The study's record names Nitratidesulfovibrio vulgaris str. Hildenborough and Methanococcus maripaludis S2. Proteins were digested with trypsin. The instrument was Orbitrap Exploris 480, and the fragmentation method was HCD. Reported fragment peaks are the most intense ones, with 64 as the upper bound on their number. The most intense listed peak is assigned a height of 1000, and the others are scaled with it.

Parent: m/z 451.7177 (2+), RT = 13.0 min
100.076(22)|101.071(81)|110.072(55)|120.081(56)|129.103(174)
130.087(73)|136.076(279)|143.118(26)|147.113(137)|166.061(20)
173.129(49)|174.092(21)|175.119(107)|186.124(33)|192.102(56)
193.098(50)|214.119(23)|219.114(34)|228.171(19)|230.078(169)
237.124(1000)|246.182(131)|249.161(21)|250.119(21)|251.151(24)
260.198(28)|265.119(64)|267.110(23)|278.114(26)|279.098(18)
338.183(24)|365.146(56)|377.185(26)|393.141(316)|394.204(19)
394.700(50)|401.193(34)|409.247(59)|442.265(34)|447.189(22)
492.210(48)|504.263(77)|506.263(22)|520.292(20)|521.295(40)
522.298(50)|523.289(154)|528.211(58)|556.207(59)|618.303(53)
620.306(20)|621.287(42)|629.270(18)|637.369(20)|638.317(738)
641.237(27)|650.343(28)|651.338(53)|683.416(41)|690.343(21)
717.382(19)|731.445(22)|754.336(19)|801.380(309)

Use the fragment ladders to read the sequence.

A neutral mass of 901.421 Da follows from the precursor at m/z 451.7177 with charge 2+.

y ions in order from the C-terminus, measured from water plus a proton (19.018):
y1 147.113: +128.095 = K
y2 246.182: +99.069 = V
y3 409.247: +163.065 = Y
y4 523.289: +114.042 = N
y5 638.317: +115.028 = D
y6 801.380: +163.063 = Y
Subtract the last y ion from the whole peptide (MH+): 101.05 = T

Record: peptide TYDNYVK, matched; mass 901.418 Da, calculated.

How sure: firm, 99%
Peak assignments: 237.124 = a2, 638.317 = y5, 393.141 = YDN internal, 801.380 = y6, 136.076 = immonium Y, 129.103 = y1-H2O, 230.078 = DN internal, 523.289 = y4, 147.113 = y1, 246.182 = y2, 130.087 = y1-NH3, 265.119 = b2, 556.207 = YDNY internal, 409.247 = y3, 492.210 = DNYV internal, 621.287 = y5-NH3, 401.193 = y6++, 278.114 = NY internal, 377.185 = NYV internal, 506.263 = y4-NH3, 250.119 = NY-CO internal, 620.306 = y5-H2O, 228.171 = y2-H2O, 279.098 = YD internal